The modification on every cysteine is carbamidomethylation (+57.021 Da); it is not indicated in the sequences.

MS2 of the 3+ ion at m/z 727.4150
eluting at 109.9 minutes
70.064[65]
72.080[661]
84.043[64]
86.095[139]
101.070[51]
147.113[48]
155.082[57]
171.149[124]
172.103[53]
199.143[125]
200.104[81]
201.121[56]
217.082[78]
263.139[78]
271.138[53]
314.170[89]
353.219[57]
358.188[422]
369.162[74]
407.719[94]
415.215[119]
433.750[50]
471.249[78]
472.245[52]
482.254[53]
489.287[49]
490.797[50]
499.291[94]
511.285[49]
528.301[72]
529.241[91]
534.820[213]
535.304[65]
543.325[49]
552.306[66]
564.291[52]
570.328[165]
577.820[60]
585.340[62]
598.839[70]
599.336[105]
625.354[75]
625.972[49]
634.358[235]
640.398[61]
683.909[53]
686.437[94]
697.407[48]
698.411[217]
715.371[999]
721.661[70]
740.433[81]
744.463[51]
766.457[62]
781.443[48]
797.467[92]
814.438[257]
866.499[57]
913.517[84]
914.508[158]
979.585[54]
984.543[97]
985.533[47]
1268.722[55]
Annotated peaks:
ion	m/z
y6	715.371
y6(2+)	358.188
y7	814.438
y7(2+)	407.719
y8	913.517
y9	984.543
b2	199.143
b3	314.170
b4	415.215
b5	528.301
b7	698.411
b8	797.467
y4-NH3	472.245
b9-H2O	866.499
b10-H2O	979.585
a2	171.149
int. AQ	200.104
int. SL	201.121
int. DT	217.082
int. AQA	271.138
Imm-P	70.064
Imm-V	72.080
Imm-E-H2O	84.043
Imm-L/I	86.095
Imm-Q	101.070
Top hit: VVDTLGLVSLAQAVVPESVQR
Confidence: 99%
Modifications: none; Chemical formula: C96H166N26O31; Calculated monoisotopic mass: 2179.2212 Da; Error: +0.9 ppm; Bond coverage: 10 of 20; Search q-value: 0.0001; From protein: Type I phosphodiesterase/nucleotide pyrophosphatase (HFX_1586, I3R4Y2); Protein positions: 289-309

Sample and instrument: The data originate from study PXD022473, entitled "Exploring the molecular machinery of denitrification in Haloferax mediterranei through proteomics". Taxonomy: Haloferax mediterranei ATCC 33500. Conditions of this sample: strain: R-4 (ATCC 33500); material: membrane fraction (detergent micelles); genotype: wild type; treatment: anaerobic with 50 mM nitrate (denitrifying); time: 6 days anaerobic incubation; medium: 20% salt water with 0.5% yeast extract; extract: Triton X-100 solubilised membrane proteins; method: reversed-phase peptide LC, positive ESI QTOF, Auto MS/MS. Cleaved with trypsin. For these spectra the fragmentation method was CID.